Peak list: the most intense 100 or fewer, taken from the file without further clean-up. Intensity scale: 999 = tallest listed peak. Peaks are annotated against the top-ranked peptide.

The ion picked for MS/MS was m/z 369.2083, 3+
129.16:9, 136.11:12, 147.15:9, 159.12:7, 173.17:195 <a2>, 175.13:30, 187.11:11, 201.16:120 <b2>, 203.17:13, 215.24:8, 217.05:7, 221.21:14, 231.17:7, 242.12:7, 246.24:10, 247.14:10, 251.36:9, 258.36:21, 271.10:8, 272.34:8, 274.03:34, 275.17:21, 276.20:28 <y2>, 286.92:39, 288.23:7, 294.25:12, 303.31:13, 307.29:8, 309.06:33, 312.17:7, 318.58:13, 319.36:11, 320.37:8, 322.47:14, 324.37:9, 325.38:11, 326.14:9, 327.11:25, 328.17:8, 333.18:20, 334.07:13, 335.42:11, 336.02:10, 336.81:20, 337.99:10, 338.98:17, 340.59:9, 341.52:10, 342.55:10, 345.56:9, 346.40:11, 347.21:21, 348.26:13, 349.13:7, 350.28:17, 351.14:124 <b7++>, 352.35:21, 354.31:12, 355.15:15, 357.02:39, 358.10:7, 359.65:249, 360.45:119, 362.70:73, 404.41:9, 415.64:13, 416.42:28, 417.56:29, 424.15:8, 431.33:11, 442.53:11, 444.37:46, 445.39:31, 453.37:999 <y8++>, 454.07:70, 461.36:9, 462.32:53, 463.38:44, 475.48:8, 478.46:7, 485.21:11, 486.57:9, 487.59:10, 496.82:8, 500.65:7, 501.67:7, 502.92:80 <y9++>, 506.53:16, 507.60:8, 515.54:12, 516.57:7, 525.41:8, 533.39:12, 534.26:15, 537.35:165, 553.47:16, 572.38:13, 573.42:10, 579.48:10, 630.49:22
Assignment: TVASLTKEEK
ID confidence: 99%
Competing matches: none in contention
Chemical formula: C47H84N12O18
Calculated monoisotopic mass: 1104.6027 Da
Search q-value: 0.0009
Neutral mass: 1104.603 Da
Residues whose order the peaks leave open: A3-K7, E9-K10

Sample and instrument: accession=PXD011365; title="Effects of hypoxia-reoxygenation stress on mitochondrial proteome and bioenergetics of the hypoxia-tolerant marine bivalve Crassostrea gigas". The sample derives from Magallana gigas. Sample details: material: gill mitochondria. Proteins were subjected to digestion with trypsin. Spectra were acquired by CID fragmentation. Fragments were measured at unit resolution, so match them within 0.5 m/z.